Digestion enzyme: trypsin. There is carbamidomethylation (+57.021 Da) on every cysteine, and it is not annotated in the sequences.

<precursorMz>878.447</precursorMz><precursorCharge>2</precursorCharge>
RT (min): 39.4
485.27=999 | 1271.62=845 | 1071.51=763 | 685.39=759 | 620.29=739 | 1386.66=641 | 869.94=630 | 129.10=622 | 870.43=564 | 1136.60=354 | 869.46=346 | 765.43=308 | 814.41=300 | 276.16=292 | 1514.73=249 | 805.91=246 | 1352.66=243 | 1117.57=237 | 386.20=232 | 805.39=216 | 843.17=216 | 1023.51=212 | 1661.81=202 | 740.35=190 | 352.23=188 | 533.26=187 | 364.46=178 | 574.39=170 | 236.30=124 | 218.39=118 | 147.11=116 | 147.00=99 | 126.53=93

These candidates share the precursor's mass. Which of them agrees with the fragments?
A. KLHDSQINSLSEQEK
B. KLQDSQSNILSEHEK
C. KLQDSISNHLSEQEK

It is C, KLQDSISNHLSEQEK. A count of matched b and y ions gives 10 for A, 8 for B and 16 for C.

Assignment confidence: 99%
Marked peaks: 129.10 is y1-H2O+; 147.11 is y1+; 276.16 is y2+; 352.23 is b3-H2O+; 386.20 is y3-H2O+; 485.27 is b4+; 533.26 is y4+; 620.29 is y5+; 685.39 is b6+; 805.39 is b14++; 814.41 is y14++; 869.46 is p-H2O++; 869.94 is p-NH3++; 870.43 is y7+; 1023.51 is b9+; 1071.51 is y9+; 1136.60 is b10+; 1271.62 is y11+; 1352.66 is b12+; 1386.66 is y12+; 1514.73 is y13+